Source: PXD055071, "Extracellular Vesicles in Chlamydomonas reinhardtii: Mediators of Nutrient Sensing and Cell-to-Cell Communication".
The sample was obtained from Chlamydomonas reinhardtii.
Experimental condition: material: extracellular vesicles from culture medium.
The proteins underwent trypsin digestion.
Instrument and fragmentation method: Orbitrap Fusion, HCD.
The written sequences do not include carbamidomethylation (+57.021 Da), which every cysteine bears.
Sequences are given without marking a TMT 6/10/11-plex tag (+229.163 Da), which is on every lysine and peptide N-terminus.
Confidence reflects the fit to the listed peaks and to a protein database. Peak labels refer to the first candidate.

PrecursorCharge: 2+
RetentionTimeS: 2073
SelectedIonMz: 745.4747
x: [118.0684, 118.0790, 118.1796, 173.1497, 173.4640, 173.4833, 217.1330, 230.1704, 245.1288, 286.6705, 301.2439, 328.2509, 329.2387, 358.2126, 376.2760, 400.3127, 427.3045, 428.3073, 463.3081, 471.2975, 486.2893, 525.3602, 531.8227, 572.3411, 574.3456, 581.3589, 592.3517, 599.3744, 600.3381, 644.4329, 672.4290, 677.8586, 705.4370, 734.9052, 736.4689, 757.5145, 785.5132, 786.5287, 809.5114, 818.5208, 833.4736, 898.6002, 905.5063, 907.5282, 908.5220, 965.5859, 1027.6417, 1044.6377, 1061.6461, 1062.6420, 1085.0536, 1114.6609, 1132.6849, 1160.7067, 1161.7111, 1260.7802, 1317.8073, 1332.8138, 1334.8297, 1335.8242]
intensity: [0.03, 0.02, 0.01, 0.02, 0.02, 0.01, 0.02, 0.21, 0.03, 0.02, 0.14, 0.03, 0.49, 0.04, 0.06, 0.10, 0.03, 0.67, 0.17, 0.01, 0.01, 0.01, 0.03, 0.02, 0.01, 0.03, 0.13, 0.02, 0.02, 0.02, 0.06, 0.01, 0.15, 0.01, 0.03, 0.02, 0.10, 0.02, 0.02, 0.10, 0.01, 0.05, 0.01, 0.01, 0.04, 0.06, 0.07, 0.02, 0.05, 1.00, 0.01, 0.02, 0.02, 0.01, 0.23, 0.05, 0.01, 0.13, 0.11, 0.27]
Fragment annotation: 376.2760 is y1+, 463.3081 is y2+, 592.3517 is y3+, 705.4370 is y4+, 818.5208 is y5+, 965.5859 is y6+, 1062.6420 is y7+, 531.8227 is y7++, 1161.7111 is y8+, 581.3589 is y8++, 329.2387 is b1+, 428.3073 is b2+, 525.3602 is b3+, 672.4290 is b4+, 785.5132 is b5+, 898.6002 is b6+, 1027.6417 is b7+, 574.3456 is y3-H2O+, 1044.6377 is y7-H2O+, 301.2439 is a1+, 400.3127 is a2+, 644.4329 is a4+, 757.5145 is a5+, 736.4689 is p-H2O++, 217.1330 is internal-PF-CO, 245.1288 is internal-PF, 358.2126 is internal-PFL, 471.2975 is internal-PFLL, 600.3381 is internal-PFLLE, 230.1704 is cleaved tag
Possible sequences:
#1 VVPFLLESK 0.99
Modifications: only the fixed ones
Calculated monoisotopic mass: 1488.9321 Da
Matched intensity: 80%
Bond coverage: 8 of 8
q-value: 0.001
From protein: DJ-1/PfpI domain-containing protein (CHLRE_01g004900v5, A0A2K3E4Y8)
Location: 172-180
Order not fixed by the main ion series: none